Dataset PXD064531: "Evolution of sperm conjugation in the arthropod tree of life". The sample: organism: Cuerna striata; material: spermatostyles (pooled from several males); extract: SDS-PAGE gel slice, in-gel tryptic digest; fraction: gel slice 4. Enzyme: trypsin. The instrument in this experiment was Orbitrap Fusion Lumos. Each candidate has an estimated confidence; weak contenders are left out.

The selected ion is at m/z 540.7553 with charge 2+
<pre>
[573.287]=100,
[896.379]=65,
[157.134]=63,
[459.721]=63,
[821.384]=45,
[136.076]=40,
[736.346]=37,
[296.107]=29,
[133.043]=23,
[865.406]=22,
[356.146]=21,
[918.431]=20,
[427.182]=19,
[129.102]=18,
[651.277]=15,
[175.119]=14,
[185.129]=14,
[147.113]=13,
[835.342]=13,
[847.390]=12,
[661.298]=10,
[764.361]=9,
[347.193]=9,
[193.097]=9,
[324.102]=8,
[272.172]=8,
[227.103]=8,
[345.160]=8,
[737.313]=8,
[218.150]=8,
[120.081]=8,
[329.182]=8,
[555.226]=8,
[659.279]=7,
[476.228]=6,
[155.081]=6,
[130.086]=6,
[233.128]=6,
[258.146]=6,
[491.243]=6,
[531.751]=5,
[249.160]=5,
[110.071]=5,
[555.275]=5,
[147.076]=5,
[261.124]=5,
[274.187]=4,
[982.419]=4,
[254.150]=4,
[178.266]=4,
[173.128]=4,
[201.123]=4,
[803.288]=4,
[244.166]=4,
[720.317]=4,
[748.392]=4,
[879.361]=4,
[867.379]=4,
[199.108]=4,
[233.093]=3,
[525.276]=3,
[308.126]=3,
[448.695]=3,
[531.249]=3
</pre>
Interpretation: AIC[Carbamidomethyl]YPEEAK 0.99
Monoisotopic mass: 1079.4957 Da; Precursor neutral mass: 1079.496 Da; Peptide ends: one end was not made by the enzyme; Residues the ladder does not order: A1-I2, P5-E6
Matched peaks:
y1 147.113
y2 218.150
y3 347.193
y5 573.287
y6 736.346
y7 896.379
y7²⁺ 448.695
b2 185.129
b3 345.160
y1-H2O 129.102
y1-NH3 130.086
y2-NH3 201.123
y3-H2O 329.182
y5-H2O 555.275
y7-NH3 879.361
a2 157.134
precursor-H2O²⁺ 531.751
internal PE-CO 199.108
internal PE 227.103
internal YP-CO 233.128
internal YP 261.124
internal C[Carbamidomethyl]Y-CO 296.107
internal C[Carbamidomethyl]Y 324.102
internal PEE 356.146
internal PEEA 427.182
imm(C(cam)) 133.043
imm(Y) 136.076